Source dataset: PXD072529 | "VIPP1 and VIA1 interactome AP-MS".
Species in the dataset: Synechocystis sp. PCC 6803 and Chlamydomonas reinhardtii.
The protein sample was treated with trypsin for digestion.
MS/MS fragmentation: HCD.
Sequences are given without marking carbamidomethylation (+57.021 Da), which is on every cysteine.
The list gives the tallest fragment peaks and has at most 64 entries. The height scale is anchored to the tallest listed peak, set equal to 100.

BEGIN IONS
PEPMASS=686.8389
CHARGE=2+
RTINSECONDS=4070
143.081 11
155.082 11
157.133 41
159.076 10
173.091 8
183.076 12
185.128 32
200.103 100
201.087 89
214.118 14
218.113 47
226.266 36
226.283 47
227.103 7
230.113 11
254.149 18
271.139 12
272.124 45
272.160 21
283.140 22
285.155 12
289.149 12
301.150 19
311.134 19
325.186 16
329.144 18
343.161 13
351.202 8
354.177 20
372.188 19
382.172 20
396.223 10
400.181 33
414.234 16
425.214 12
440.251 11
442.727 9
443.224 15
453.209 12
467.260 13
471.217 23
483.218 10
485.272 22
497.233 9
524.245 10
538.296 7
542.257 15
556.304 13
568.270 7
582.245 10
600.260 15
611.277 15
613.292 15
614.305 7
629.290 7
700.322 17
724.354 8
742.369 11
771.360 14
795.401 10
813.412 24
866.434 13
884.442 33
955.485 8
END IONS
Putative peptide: ALSAAAAEGAAAEAQA (prob. 0.99)
Mods: none | Elemental formula: C56H93N17O23 | Share of listed intensity explained: 68% | Cleavages seen: 11 of 15 | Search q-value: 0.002 | Source protein: Thiamine thiazole synthase, chloroplastic (THI1, A8J9T5) | Location: 342-357 | Taxon: Chlamydomonas reinhardtii | Measured neutral mass: 1371.663 Da | Order taken from the database: A1-L2, E8-G9, Q15-A16
Annotation:
m/z 200.103: y2-H2O
m/z 201.087: y2-NH3
m/z 218.113: y2
m/z 272.124: y3-NH3
m/z 157.133: a2
m/z 884.442: b11
m/z 400.181: y4-H2O
m/z 185.128: b2
m/z 813.412: b10
m/z 471.217: y5-H2O
m/z 485.272: b6
m/z 272.160: b3
m/z 311.134: internal EAQ-H2O
m/z 301.150: internal SAAA
m/z 254.149: b3-H2O
m/z 329.144: internal EAQ
m/z 325.186: b4-H2O
m/z 414.234: b5
m/z 613.292: y7-H2O
m/z 542.257: y6-H2O
m/z 214.118: internal AAA
m/z 467.260: b6-H2O
m/z 343.161: internal AAAE
m/z 556.304: b7
m/z 866.434: b11-H2O
m/z 289.149: y3
m/z 271.139: y3-H2O
m/z 285.155: internal AAAA
m/z 230.113: internal SAA
m/z 742.369: b9
m/z 143.081: internal AA
m/z 396.223: b5-H2O
m/z 159.076: internal SA
m/z 795.401: b10-H2O
m/z 724.354: b9-H2O
m/z 955.485: b12
m/z 538.296: b7-H2O